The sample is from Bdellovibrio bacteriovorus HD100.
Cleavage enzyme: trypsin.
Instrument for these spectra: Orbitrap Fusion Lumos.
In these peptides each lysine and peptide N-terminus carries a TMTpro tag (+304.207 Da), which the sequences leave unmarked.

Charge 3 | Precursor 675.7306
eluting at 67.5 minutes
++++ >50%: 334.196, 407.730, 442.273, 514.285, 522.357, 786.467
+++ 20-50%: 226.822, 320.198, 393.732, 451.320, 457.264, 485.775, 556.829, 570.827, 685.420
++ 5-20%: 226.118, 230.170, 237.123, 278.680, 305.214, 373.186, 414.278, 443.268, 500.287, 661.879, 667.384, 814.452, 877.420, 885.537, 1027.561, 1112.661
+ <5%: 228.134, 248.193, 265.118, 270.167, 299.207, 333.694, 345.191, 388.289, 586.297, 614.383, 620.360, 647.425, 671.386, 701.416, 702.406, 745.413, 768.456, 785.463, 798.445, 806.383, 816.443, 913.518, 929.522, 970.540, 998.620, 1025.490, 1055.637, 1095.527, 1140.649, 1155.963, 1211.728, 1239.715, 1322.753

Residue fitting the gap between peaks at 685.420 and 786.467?
Measured gap 101.047 versus residue mass 101.048: a match to threonine (T).

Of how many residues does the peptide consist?
The peptide is 13 residues long.

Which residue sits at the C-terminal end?
Lysine, i.e. K.

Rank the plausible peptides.
- HPQFVGGLVTYAK (99%)

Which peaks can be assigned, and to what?
514.285,b7 2+
442.273,b1
407.730,b4 2+
334.196,b3 2+
786.467,y4
522.357,y2
451.320,y1
685.420,y3
457.264,b5 2+
570.827,b8 2+
556.829,y8 2+
485.775,b6 2+
443.268,y5 2+
885.537,y5
414.278,a1
667.384,b3
661.879,b10-H2O 2+
373.186,int. PQF
1112.661,y8
226.118,int. PQ
1027.561,b7
305.214,intact tag
814.452,b4
237.123,int. TY-CO
620.360,b9 2+
1140.649,b8
913.518,b5
586.297,int. PQFVGG
671.386,y10-NH3 2+
1211.728,y9
970.540,b6
270.167,b2 2+
768.456,y4-H2O
998.620,y6
228.134,int. GGL
265.118,int. TY
1055.637,y7
1322.753,b10-H2O
1239.715,b9
Apparently also in the isolation window: EEQDAFAIDSYK/3 at m/z 675.35, with y2 614.383, y3 701.416, b4 806.383, y4 816.443, b5 877.420, y5 929.522, b7 1095.527